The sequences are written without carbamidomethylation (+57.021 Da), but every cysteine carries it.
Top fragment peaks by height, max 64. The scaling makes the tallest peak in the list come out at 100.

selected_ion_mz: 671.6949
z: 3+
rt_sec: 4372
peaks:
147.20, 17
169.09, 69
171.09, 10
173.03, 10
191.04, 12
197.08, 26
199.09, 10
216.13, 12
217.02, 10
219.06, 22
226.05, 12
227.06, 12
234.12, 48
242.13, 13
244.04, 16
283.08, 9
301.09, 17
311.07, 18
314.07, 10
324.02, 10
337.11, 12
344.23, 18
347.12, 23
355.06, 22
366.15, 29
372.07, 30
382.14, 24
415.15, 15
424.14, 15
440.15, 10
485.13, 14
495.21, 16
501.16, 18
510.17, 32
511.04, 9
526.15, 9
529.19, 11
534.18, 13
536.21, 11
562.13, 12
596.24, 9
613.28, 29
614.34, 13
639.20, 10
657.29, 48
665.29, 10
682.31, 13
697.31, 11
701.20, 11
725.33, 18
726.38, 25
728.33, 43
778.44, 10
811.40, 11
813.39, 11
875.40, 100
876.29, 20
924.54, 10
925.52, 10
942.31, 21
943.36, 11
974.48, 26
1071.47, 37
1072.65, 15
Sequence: LKNEGAISEPVFAFYLSK 0.75; else LKNEGALSEPVFAFYLSK 0.25
These differ only by I and L, which have the same mass.
Marked peaks for the first candidate: 147.20 [y1], 234.12 [y2], 242.13 [b2], 347.12 [y3], 485.13 [b4], 510.17 [y4], 511.04 [y4 isotope], 536.21 [y9^2+], 596.24 [b6-NH3], 613.28 [b6], 614.34 [b6 isotope], 657.29 [y5], 726.38 [b7], 728.33 [y6], 813.39 [b8], 875.40 [y7], 876.29 [y7 isotope], 974.48 [y8], 1071.47 [y9], 1072.65 [y9 isotope]

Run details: Digestion of the proteins employed trypsin. Frag. method: HCD. Low-resolution MS/MS; allow 0.5 m/z on fragment masses.